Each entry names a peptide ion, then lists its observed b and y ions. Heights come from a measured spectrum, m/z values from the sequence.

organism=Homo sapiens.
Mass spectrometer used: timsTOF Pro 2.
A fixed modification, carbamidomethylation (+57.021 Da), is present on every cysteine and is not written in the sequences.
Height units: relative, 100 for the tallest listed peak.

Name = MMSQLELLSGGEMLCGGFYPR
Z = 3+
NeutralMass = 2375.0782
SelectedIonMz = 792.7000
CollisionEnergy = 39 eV
272.172 37 (y2)
350.120 65 (b3)
428.692 63 (y7^2)
435.235 28 (y3)
485.234 63 (y8^2)
582.303 56 (y4)
591.263 9 (b5)
639.325 63 (y5)
696.346 98 (y6)
720.305 32 (b6)
833.390 44 (b7)
856.377 100 (y7)
946.474 29 (b8)
969.461 43 (y8)
1033.506 48 (b9)
1100.502 39 (y9)
1147.549 17 (b11)
1229.544 30 (y10)
1343.587 17 (y12)
1407.632 17 (b13)
//

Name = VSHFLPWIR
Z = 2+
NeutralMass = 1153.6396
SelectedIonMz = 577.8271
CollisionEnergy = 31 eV
324.167 45 (b3)
471.235 24 (b4)
571.335 45 (y4)
584.319 12 (b5)
684.419 100 (y5)
831.488 56 (y6)
968.547 23 (y7)
1055.578 39 (y8)
//

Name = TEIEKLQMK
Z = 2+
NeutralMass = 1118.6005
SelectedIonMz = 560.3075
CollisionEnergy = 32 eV
231.098 64 (b2)
278.153 55 (y2)
406.212 35 (y3)
519.296 100 (y4)
647.391 11 (y5)
714.403 24 (b6)
776.433 92 (y6)
842.462 40 (b7)
889.518 64 (y7)
1018.560 47 (y8)
//

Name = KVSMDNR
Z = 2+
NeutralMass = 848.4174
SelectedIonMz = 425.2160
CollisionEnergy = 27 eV
289.162 61 (y2)
404.189 80 (y3)
535.229 11 (y4)
561.270 62 (b5)
622.261 100 (y5)
721.330 25 (y6)
//

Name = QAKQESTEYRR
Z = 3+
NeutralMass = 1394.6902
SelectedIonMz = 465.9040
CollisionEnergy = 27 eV
247.645 24 (y3^2)
312.167 27 (y4^2)
328.198 5 (b3)
406.206 81 (y6^2)
470.728 69 (y7^2)
494.283 14 (y3)
534.757 100 (y8^2)
598.805 66 (y9^2)
611.297 5 (b10^2)
623.326 38 (y4)
634.323 37 (y10^2)
724.374 11 (y5)
940.448 35 (y7)
1065.485 5 (b9)
//

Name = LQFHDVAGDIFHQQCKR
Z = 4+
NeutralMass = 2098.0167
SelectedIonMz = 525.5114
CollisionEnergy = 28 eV
242.150 36 (b2)
360.185 38 (y5^2)
406.208 21 (b7^2)
428.714 18 (y6^2)
463.245 15 (y3)
492.233 16 (b9^2)
502.248 65 (y7^2)
558.790 52 (y8^2)
591.303 100 (y4)
616.304 6 (y9^2)
641.304 32 (b5)
644.814 24 (y10^2)
680.333 45 (y11^2)
719.362 91 (y5)
729.867 25 (y12^2)
740.373 13 (b6)
787.381 73 (y13^2)
856.421 56 (y6)
868.431 16 (b8)
983.458 13 (b9)
1003.489 14 (y7)
1096.542 15 (b10)
1116.573 8 (y8)
1231.600 7 (y9)
1288.621 35 (y10)
1573.754 15 (y13)
//

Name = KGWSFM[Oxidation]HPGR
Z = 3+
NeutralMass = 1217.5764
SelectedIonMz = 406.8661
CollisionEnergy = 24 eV
329.193 100 (y3)
424.198 63 (y7^2)
459.235 30 (b4)
466.252 66 (y4)
517.237 28 (y8^2)
606.303 18 (b5)
847.388 24 (y7)
//

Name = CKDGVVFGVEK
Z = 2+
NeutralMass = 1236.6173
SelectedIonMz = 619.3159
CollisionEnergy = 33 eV
276.155 24 (y2)
289.133 37 (b2)
375.224 11 (y3)
404.160 58 (b3)
432.245 100 (y4)
560.250 97 (b5)
579.314 38 (y5)
659.318 12 (b6)
678.382 65 (y6)
777.451 52 (y7)
806.387 63 (b7)
834.472 74 (y8)
863.408 89 (b8)
949.499 78 (y9)
962.476 33 (b9)
1077.594 59 (y10)
1091.519 42 (b10)
//

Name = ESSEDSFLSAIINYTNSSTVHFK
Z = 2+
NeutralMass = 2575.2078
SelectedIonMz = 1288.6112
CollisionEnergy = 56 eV
431.240 82 (y3)
631.356 97 (y5)
718.388 69 (y6)
782.284 37 (b7)
919.463 66 (y8)
982.400 16 (b9)
1020.511 31 (y9)
1166.521 100 (b11)
1183.574 32 (y10)
1279.605 38 (b12)
1297.617 90 (y11)
1410.701 16 (y12)
1523.785 18 (y13)
1681.854 32 (y15)
//

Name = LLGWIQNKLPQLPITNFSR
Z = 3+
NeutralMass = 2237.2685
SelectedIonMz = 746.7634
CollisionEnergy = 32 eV
227.175 45 (b2)
284.197 60 (b3)
409.219 87 (y3)
417.727 100 (y7^2)
470.276 65 (b4)
474.269 34 (y8^2)
477.282 45 (b8^2)
523.262 44 (y4)
533.824 34 (b9^2)
582.350 36 (b10^2)
583.360 41 (b5)
586.825 78 (y10^2)
624.310 66 (y5)
646.380 80 (b11^2)
702.922 36 (b12^2)
711.419 40 (b6)
737.394 50 (y6)
764.436 29 (y13^2)
825.462 74 (b7)
828.465 50 (y14^2)
834.447 76 (y7)
885.007 18 (y15^2)
947.531 8 (y8)
953.557 8 (b8)
978.047 8 (y16^2)
1006.557 43 (y17^2)
1066.641 53 (b9)
1075.589 27 (y9)
1172.642 41 (y10)
1285.726 35 (y11)
1291.752 40 (b11)
1404.836 9 (b12)
//

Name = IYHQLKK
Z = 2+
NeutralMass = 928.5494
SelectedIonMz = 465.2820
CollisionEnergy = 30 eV
275.208 48 (y2)
388.292 100 (y3)
414.214 56 (b3)
516.350 49 (y4)
542.272 48 (b4)
653.409 96 (y5)
816.473 14 (y6)
//

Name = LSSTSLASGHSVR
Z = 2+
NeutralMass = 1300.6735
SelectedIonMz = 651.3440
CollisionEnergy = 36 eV
389.203 92 (b4)
476.235 75 (b5)
555.300 43 (y5)
589.319 13 (b6)
642.332 100 (y6)
713.369 62 (y7)
826.453 82 (y8)
913.485 51 (y9)
1014.533 29 (y10)
1101.565 34 (y11)
1188.597 73 (y12)
//

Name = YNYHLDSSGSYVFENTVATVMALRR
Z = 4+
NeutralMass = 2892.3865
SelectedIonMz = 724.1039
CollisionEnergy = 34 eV
278.114 14 (b2)
323.694 39 (y5^2)
441.177 40 (b3)
444.304 7 (y3)
459.271 27 (y8^2)
508.805 38 (y9^2)
519.220 37 (b9^2)
559.329 22 (y10^2)
562.736 15 (b10^2)
578.236 12 (b4)
616.351 72 (y11^2)
680.872 100 (y12^2)
691.320 13 (b5)
745.450 6 (y6)
754.406 68 (y13^2)
803.940 50 (y14^2)
806.347 16 (b6)
885.472 54 (y15^2)
893.379 19 (b7)
917.535 13 (y8)
928.988 7 (y16^2)
957.499 36 (y17^2)
980.411 13 (b8)
1037.432 23 (b9)
1124.464 7 (b10)
1225.552 19 (b22^2)
1231.694 15 (y11)
1287.528 27 (b11)
1386.596 23 (b12)
//

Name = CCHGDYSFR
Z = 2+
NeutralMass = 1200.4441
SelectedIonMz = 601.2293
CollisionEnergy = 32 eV
321.069 21 (b2)
409.219 89 (y3)
458.127 42 (b3)
515.149 29 (b4)
572.283 83 (y4)
630.176 35 (b5)
687.310 52 (y5)
744.331 100 (y6)
881.390 49 (y7)
1041.421 10 (y8)
//